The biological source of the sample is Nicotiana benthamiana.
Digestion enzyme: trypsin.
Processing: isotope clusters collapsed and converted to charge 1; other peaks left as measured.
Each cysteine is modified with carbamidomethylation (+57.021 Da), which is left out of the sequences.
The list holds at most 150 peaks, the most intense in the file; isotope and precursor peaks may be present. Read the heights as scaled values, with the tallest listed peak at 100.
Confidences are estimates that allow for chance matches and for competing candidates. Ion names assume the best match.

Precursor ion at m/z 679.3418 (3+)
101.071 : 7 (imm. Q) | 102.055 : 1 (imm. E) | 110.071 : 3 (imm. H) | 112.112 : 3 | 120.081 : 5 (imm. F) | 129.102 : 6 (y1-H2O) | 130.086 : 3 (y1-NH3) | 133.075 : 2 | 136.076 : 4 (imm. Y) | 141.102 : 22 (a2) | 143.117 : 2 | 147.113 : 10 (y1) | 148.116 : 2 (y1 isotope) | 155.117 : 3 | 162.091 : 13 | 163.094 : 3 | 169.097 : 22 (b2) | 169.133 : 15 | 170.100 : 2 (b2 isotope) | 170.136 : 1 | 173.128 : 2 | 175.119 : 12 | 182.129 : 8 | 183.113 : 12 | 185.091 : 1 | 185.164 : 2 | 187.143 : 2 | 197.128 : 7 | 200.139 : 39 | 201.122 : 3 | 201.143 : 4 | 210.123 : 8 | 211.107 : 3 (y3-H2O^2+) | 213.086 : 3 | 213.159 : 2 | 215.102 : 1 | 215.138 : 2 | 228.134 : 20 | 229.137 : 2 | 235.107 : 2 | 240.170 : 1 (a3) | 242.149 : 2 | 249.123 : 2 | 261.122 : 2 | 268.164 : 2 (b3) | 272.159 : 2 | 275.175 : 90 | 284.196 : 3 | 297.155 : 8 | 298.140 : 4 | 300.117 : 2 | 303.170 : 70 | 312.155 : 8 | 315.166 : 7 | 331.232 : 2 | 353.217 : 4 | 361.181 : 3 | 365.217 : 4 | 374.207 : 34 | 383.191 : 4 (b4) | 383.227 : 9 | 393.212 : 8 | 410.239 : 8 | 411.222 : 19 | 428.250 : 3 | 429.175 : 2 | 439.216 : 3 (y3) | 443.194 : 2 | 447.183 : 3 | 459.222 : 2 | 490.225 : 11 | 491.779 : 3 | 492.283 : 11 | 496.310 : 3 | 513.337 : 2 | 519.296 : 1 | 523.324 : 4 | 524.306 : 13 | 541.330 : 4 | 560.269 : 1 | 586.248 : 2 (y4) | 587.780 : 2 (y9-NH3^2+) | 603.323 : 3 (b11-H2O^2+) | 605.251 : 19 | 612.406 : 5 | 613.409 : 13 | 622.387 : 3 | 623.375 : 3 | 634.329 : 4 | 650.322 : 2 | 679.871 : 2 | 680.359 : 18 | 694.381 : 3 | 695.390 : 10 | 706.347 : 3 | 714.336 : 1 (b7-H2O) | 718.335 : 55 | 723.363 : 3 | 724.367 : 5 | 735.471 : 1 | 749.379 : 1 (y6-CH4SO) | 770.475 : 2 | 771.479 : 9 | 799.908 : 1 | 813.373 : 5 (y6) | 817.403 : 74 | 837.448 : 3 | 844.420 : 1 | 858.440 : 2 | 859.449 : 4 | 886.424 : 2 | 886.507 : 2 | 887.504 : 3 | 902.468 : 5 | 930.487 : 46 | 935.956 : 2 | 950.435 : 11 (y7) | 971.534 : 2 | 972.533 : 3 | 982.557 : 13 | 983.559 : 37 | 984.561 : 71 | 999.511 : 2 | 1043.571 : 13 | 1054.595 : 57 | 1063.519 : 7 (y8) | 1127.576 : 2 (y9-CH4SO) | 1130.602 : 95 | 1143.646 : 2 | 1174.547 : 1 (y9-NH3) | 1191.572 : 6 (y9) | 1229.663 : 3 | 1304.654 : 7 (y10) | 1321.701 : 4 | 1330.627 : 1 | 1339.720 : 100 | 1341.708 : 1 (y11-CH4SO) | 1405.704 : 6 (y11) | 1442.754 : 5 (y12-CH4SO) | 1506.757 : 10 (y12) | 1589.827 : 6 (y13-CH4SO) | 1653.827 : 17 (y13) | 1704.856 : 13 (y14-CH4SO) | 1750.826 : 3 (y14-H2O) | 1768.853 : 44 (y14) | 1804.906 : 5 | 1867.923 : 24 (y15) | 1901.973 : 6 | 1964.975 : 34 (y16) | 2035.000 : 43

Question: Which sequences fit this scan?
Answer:
- APVDFTTLQLHNLM[Oxidation]YEK	99%